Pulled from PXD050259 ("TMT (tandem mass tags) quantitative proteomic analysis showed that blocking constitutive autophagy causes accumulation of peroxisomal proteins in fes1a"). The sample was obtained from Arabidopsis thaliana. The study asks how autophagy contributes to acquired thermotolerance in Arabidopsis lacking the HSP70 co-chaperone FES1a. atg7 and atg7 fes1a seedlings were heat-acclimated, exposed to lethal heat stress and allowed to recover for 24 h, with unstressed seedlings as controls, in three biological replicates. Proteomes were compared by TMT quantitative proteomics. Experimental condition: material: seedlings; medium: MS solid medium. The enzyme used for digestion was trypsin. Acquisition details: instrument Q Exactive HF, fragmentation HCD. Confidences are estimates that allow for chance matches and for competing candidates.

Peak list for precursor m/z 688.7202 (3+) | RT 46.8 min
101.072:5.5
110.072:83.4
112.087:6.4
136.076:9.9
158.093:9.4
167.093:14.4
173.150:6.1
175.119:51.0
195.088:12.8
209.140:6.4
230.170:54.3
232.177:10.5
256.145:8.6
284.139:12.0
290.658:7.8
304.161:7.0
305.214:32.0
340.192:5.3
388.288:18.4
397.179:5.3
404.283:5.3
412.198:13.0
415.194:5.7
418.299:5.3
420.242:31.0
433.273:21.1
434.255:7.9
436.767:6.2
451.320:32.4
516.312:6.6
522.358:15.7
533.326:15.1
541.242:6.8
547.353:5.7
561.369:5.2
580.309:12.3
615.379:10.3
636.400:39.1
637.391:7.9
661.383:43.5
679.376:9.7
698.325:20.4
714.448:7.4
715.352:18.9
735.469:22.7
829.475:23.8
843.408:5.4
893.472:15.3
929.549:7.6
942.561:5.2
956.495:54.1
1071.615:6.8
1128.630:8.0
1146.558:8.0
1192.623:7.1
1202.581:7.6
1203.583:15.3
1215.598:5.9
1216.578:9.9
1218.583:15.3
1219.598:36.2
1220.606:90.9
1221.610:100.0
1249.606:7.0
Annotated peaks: y2+ +K[+304.2071]A 522.36, y3+ +N 636.40, y4+ +V 735.47, y5++ +H 436.77, y6+ +G 929.55, b1+ +[+304.2071]-Q 433.27, b2+ +M[+15.9949] 580.31, b3+ +V 679.38, b5+ +VD 893.47, b8+ +IEG 1192.62, b2-CH4SO+ 516.31, b3-CH4SO+ 615.38, b4-CH4SO+ 714.45, b5-CH4SO+ 829.48, b6-CH4SO+ 942.56, b8-CH4SO+ 1128.63, imm Q 101.07, imm H 110.07, whole tag 305.21
Suggested sequence: [+304.2071]-QM[+15.9949]VVDIEGHVNK[+304.2071]A
Confidence: very strong
Error: +2.8 ppm; Share of listed intensity explained: 29%; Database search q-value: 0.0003; Order not fixed by the main ion series: V4-D5, I6-E7, K12-A13